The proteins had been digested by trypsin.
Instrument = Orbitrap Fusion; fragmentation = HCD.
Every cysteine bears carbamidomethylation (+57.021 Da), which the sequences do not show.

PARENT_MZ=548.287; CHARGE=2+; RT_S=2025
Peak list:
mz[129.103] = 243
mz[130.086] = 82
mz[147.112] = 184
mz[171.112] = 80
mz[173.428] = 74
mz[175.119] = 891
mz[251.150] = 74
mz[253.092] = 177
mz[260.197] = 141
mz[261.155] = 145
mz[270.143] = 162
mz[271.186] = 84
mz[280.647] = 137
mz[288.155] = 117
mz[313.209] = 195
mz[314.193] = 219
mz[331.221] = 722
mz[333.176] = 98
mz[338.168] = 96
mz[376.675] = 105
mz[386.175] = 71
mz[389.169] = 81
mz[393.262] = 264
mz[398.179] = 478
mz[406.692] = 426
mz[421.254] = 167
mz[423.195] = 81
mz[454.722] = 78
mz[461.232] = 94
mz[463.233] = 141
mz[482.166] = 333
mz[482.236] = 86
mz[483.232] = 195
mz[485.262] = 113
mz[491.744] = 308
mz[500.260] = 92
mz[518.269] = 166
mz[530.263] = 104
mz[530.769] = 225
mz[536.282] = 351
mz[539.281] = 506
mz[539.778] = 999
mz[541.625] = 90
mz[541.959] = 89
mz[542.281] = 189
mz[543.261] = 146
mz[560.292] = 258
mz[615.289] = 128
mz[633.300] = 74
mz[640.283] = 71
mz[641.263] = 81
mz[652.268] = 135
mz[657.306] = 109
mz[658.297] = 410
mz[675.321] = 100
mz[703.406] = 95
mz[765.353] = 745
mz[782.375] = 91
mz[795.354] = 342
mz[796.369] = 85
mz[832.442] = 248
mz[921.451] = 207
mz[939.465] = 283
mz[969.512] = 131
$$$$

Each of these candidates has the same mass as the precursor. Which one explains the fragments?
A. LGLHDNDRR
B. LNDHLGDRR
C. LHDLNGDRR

The peptide is LGLHDNDRR (A). Ion types: b and y; matched: 14 for A, 6 for B and 7 for C.

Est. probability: 0.99
Marked peaks: 171.112 is b2, 175.119 is y1, 251.150 is internal LH, 253.092 is internal HD, 280.647 is y4²⁺, 313.209 is y2-H2O, 314.193 is y2-NH3, 331.221 is y2, 386.175 is internal NDR, 393.262 is a4, 398.179 is y6-NH3²⁺, 406.692 is y6²⁺, 421.254 is b4, 423.195 is internal GLHD, 454.722 is y7-NH3²⁺, 461.232 is b8²⁺, 463.233 is y7²⁺, 482.166 is internal HDND, 483.232 is y8-NH3²⁺, 491.744 is y8²⁺, 518.269 is b5-H2O, 536.282 is b5, 539.281 is prec-H2O²⁺, 539.778 is prec-NH3²⁺, 542.281 is y4-H2O, 543.261 is y4-NH3, 560.292 is y4, 633.300 is b6-NH3, 657.306 is y5-H2O, 658.297 is y5-NH3, 675.321 is y5, 765.353 is b7, 795.354 is y6-NH3, 921.451 is b8